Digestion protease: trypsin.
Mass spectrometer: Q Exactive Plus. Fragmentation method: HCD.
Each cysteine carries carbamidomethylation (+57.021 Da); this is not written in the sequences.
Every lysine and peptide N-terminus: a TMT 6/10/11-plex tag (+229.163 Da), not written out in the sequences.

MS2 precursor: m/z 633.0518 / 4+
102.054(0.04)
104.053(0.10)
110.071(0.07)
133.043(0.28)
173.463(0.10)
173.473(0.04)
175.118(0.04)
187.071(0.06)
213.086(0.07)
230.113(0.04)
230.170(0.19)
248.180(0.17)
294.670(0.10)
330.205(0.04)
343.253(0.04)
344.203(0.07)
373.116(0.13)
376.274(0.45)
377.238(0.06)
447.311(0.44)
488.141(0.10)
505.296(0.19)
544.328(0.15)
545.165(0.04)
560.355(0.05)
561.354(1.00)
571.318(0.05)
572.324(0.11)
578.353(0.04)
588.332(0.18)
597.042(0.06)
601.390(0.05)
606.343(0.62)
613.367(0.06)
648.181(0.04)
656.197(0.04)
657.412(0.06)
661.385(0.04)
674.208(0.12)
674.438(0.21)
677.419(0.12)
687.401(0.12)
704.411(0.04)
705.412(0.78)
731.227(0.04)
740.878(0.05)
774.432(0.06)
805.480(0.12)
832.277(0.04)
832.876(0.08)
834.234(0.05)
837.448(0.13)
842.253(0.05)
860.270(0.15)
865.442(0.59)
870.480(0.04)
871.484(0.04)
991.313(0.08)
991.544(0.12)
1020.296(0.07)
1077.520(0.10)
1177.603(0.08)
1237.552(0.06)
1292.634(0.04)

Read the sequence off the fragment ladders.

Precursor neutral mass is 2528.178 Da (m/z 633.0518, charge state 4+).

From a start of water plus a proton (19.018), the y ions read from the C-terminal end:
y1 376.274: +357.256 = K(+229.16)
y2 447.311: +71.037 = A
y3 561.354: +114.043 = N
y4 674.438: +113.084 = L/I
y5 805.480: +131.042 = M
y(n) 991.544: +186.064 = a gap that could be W, or A + D, or E + G
y(n) 1177.603: +186.059 = a gap that could be A + D, or E + G
y(n) 1292.634: +115.031 = possibly D
Delta mass, final y ion to intact peptide (MH+): 1236.55 = an unresolved gap

b series (read from the N-terminus; start 1.007, a proton):
b1 377.238: +376.231 = F with the terminal +229.16
b2 505.296: +128.058 = Q
b3 606.343: +101.047 = T
b4 705.412: +99.069 = V
b5 865.442: +160.030 = C(+57.02)
b7 1077.520: +212.078 = a gap that could be D + P
b8 1237.552: +160.032 = C(+57.02)

Sequence with mass gaps: FQTVC[212.078]C[115.031][186.059][186.064]MLNAK. Any L could be I.

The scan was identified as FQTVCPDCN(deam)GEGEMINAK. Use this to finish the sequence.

- PD: calculated 212.080, observed 212.078
- N(deam): calculated 115.027, observed 115.031
- GE: calculated 186.064, observed 186.059
- GE: calculated 186.064, observed 186.064
Calculated mass 2528.175 Da; observed 2528.178 Da.

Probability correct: 0.95
Annotated peaks: 102.054 -> imm(E), 104.053 -> imm(M), 133.043 -> imm(C(cam)), 187.071 -> int. GE, 213.086 -> int. PD, 230.113 -> int. QT, 230.170 -> tag ion, 373.116 -> int. CPD, 376.274 -> y1, 377.238 -> b1, 447.311 -> y2, 488.141 -> int. PDCN(deam), 505.296 -> b2, 544.328 -> y3-NH3, 545.165 -> int. PDCN(deam)G, 561.354 -> y3, 578.353 -> a3, 588.332 -> b3-H2O, 606.343 -> b3, 657.412 -> y4-NH3, 674.208 -> int. PDCN(deam)GE, 674.438 -> y4, 677.419 -> a4, 687.401 -> b4-H2O, 705.412 -> b4, 805.480 -> y5, 832.876 -> y13++, 837.448 -> a5, 865.442 -> b5, 991.544 -> y7, 1077.520 -> b7, 1177.603 -> y9, 1237.552 -> b8, 1292.634 -> y10